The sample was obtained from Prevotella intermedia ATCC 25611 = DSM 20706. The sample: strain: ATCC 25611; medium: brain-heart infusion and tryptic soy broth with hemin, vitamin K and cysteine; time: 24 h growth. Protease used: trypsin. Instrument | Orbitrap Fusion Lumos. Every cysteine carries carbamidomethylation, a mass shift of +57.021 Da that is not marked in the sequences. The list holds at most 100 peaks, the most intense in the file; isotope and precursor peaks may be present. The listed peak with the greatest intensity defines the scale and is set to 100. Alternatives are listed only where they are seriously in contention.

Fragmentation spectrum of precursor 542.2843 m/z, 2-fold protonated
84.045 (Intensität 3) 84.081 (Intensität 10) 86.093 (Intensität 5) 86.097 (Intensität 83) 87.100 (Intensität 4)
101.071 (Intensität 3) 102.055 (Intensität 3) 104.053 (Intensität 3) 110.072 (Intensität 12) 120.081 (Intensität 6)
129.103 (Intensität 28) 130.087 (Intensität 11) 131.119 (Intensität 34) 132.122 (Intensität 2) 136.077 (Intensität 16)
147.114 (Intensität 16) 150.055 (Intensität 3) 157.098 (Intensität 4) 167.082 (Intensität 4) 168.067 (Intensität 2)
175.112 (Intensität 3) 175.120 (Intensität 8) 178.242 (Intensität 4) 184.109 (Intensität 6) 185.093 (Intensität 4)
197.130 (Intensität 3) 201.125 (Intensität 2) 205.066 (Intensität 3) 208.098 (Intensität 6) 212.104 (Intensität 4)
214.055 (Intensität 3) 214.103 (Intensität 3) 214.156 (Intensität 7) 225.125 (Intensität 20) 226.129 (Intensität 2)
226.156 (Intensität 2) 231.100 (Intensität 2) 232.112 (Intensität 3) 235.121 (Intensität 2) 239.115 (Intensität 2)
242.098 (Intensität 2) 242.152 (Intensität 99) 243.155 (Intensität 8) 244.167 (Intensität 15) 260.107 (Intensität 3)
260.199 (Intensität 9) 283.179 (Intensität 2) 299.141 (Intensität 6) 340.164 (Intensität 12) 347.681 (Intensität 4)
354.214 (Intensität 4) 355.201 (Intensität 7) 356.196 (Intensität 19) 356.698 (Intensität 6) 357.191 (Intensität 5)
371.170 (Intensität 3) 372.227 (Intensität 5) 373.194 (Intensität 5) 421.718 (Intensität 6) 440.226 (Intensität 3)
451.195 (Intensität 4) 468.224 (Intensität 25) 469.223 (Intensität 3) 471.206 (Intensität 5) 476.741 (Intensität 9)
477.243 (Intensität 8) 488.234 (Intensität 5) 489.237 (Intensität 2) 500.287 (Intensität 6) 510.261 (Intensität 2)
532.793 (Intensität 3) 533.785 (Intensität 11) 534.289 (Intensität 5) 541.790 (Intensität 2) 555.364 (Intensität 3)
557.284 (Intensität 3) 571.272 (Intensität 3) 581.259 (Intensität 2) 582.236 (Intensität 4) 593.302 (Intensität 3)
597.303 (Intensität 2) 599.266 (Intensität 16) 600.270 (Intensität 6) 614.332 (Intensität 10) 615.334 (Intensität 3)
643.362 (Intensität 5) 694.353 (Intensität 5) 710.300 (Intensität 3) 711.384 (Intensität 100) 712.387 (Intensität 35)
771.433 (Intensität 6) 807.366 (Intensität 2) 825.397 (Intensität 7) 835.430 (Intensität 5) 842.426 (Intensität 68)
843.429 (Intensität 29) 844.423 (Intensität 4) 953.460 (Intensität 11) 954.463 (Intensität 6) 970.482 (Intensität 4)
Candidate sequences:
* IQMPNQQPK (0.99)
Mods: none
Formula: C46H78N14O14S
Cleavages seen: 8 of 8
Measured neutral mass: 1082.554 Da
Order not shown by the fragments: none
Peaks accounted for: 147.114 -> y(1) | 244.167 -> y(2) | 372.227 -> y(3) | 500.287 -> y(4) | 614.332 -> y(5) | 711.384 -> y(6) | 356.196 -> y(6)^2 | 842.426 -> y(7) | 421.718 -> y(7)^2 | 970.482 -> y(8) | 242.152 -> b(2) | 373.194 -> b(3) | 129.103 -> y(1)-H2O | 130.087 -> y(1)-NH3 | 226.156 -> y(2)-H2O | 354.214 -> y(3)-H2O | 355.201 -> y(3)-NH3 | 597.303 -> y(5)-NH3 | 694.353 -> y(6)-NH3 | 347.681 -> y(6)-NH3^2 | 825.397 -> y(7)-NH3 | 953.460 -> y(8)-NH3 | 225.125 -> b(2)-NH3 | 214.156 -> a(2) | 184.109 -> internal-PN-CO | 212.104 -> internal-PN | 232.112 -> internal-QM-CO | 260.107 -> internal-QM | 340.164 -> internal-PNQ | 371.170 -> internal-NQQ | 468.224 -> internal-PNQQ | 471.206 -> internal-QMPN | 84.045 -> Imm-Q-NH3 | 84.081 -> Imm-K-NH3 | 86.097 -> Imm-L/I | 101.071 -> Imm-Q | 104.053 -> Imm-M | 87.100 -> Imm-L/I 13C | 226.129 -> b(2)-NH3 13C | 243.155 -> b(2) 13C | 356.698 -> y(6)^2 13C | 469.223 -> internal-PNQQ 13C | 615.334 -> y(5) 13C | 712.387 -> y(6) 13C | 843.429 -> y(7) 13C | 954.463 -> y(8)-NH3 13C